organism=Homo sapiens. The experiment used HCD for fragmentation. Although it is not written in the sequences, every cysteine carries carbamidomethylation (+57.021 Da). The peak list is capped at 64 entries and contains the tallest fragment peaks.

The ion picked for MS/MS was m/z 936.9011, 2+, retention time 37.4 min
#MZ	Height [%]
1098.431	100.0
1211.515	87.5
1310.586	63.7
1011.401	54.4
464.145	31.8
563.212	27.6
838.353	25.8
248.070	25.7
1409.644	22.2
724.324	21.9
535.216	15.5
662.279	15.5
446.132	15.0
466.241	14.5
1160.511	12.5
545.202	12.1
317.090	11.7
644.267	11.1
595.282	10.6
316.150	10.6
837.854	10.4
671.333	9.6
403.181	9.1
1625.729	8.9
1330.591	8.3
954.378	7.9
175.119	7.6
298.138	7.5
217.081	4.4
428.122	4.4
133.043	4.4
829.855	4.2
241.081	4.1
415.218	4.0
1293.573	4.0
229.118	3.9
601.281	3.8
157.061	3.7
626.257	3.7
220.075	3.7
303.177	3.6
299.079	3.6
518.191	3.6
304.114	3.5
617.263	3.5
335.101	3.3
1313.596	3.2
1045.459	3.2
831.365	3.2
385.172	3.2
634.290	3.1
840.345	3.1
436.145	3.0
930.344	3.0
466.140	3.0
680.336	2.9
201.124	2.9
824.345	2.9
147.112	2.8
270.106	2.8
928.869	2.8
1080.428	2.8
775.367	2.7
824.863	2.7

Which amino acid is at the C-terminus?
Arginine, written R.

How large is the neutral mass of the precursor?
Computed: 1871.788 Da. Method: (m/z − 1.00728) × 2.

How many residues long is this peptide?
Residue count: 16.

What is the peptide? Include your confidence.
- CSSEVVLSGDDEEYQR (0.99)

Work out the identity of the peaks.
ion	m/z
a1	133.043
y1	175.119
internal-LS	201.124
internal-SE	217.081
a2	220.075
internal-EV	229.118
b2	248.070
internal-SEV-H2O	298.138
y2	303.177
internal-SSE	304.114
internal-SEV	316.150
b3-H2O	317.090
b3	335.101
internal-SSEV	403.181
internal-SEVV	415.218
b4-H2O	446.132
b4	464.145
y3	466.241
a5	535.216
b5-H2O	545.202
b5	563.212
y4	595.282
a6	634.290
b6-H2O	644.267
b6	662.279
y5	724.324
b7	775.367
y7	954.378
y8	1011.401
y9-H2O	1080.428
y9	1098.431
y10	1211.515
y11	1310.586
y12	1409.644
y14	1625.729